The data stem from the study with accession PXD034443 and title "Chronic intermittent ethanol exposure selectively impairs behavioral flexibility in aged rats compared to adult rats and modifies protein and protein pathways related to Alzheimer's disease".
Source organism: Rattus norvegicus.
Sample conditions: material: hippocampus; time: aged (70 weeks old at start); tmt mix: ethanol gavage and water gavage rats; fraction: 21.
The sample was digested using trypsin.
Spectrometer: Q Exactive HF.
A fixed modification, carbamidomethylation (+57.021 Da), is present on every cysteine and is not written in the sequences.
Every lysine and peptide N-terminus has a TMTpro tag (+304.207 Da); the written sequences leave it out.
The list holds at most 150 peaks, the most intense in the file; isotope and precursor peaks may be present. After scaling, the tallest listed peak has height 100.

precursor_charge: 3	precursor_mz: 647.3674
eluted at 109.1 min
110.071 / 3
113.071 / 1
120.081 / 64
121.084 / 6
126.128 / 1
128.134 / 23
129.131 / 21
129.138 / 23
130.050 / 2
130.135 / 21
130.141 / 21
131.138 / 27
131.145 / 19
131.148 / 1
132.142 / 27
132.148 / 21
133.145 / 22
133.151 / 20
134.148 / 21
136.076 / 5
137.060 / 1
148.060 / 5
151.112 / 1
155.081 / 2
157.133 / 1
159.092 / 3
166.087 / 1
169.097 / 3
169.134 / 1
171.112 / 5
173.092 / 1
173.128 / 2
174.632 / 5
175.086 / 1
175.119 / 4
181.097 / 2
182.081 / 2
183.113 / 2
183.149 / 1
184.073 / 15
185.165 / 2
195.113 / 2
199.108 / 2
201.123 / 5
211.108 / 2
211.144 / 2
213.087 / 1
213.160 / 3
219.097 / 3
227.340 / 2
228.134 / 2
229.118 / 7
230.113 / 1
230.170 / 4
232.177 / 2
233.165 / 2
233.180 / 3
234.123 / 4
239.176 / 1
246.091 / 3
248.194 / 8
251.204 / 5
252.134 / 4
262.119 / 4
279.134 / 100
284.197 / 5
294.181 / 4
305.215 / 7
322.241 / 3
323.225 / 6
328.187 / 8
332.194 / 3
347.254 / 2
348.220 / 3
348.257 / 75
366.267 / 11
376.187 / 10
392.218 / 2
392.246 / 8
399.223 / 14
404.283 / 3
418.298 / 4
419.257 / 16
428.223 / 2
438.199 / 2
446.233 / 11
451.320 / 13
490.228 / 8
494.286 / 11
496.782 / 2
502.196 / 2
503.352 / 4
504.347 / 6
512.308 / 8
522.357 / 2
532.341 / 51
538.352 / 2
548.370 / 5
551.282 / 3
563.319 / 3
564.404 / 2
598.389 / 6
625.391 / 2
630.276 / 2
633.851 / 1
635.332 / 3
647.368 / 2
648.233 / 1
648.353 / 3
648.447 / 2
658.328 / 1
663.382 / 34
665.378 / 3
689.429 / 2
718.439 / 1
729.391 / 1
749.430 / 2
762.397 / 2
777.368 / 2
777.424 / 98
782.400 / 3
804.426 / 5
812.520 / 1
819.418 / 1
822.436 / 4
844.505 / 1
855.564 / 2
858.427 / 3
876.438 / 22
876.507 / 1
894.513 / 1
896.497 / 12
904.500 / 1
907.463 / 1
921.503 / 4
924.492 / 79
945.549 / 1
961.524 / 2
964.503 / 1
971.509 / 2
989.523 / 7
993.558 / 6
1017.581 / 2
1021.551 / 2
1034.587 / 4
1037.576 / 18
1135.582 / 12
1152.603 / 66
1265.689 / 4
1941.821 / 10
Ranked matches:
* NIMNFIDIVAIIPY 0.99
Modifications: only the fixed ones; Chemical formula: C86[13C]7H147N17[15N]2O23S; Monoisotopic mass: 1939.0813 Da; Mass error: -0.5 ppm; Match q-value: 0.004; Precursor neutral mass: 1939.080 Da; Peptide ends: one end was not made by the enzyme; Order not fixed by the main ion series: V9-I11
Peak annotations:
ion	m/z
y1	182.081
y2	279.134
y3	392.218
b1	419.257
b2	532.341
b3	663.382
b4	777.424
b5	924.492
b6	1037.576
b7	1152.603
b8	1265.689
b5-NH3	907.463
b7-NH3	1135.582
a2	504.347
a4	749.430
a5	896.497
parent+++	647.368
int VA	171.112
int IP-CO	183.149
int IV-CO	185.165
int ID-CO	201.123
int IP	211.144
int IV	213.160
int ID	229.118
int NF-CO	234.123
int MN	246.091
int NF	262.119
int IVA	284.197
int DIV	328.187
int FID	376.187
int DIVA	399.223
int NFID	490.228
immonium F	120.081
immonium Y	136.076
cleaved tag	305.215
tag reporter	126.128
tag reporter	128.134
tag reporter	129.131
tag reporter	129.138
tag reporter	130.135
tag reporter	130.141
tag reporter	131.138
tag reporter	131.145
tag reporter	131.148
tag reporter	132.142
tag reporter	132.148
tag reporter	133.145
tag reporter	133.151
tag reporter	134.148
immonium F isotope	121.084